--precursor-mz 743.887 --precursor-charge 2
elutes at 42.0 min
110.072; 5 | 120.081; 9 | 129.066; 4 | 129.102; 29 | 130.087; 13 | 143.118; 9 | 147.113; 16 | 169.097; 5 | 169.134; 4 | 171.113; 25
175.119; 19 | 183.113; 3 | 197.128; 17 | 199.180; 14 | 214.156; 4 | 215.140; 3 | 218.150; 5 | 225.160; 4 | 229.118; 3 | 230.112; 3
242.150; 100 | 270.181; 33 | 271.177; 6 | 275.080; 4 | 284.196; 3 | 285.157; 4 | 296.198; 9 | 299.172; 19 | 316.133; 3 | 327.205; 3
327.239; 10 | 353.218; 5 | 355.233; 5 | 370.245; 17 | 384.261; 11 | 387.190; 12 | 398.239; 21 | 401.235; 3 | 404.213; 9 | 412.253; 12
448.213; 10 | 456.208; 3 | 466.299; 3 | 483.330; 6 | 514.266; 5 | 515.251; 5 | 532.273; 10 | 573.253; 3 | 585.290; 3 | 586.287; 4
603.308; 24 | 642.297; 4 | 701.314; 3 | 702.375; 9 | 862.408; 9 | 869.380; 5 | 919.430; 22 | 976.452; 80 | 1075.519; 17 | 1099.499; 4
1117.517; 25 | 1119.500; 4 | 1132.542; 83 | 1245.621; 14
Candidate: GALIGVGGC(+57.02)VAQQEK
Est. probability: 0.99
Mods: carbamidomethylation on C9
Matched intensity: 72%
Bonds covered: 12 of 14
Precursor neutral mass: 1485.759 Da
Residues the ladder does not order: G1-A2, Q13-E14
Labelled peaks: 129.066 b2; 129.102 y1-H2O; 130.087 y1-NH3; 143.118 internal IG-CO; 147.113 y1; 171.113 internal IG; 214.156 a3; 242.150 b3; 270.181 internal IGV; 275.080 internal GGC(+57.02); 284.196 internal LIG; 299.172 internal VAQ; 327.205 internal IGVG; 327.239 a4; 355.233 b4; 384.261 a5; 387.190 y3-NH3; 404.213 y3; 412.253 b5; 514.266 y4-H2O; 515.251 y4-NH3; 532.273 y4; 586.287 y5-NH3; 603.308 y5; 702.375 y6; 862.408 y7; 919.430 y8; 976.452 y9; 1075.519 y10; 1132.542 y11; 1245.621 y12

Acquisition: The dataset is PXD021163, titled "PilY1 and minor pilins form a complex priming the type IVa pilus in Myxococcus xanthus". This one is from Myxococcus xanthus DK 1622. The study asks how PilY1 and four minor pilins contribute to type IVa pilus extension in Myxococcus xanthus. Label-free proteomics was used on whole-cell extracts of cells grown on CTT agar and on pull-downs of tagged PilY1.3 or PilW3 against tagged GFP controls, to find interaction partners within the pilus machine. Sample details: strain: DK1622 derivative. Cleaved with trypsin. MS instrument: Q Exactive.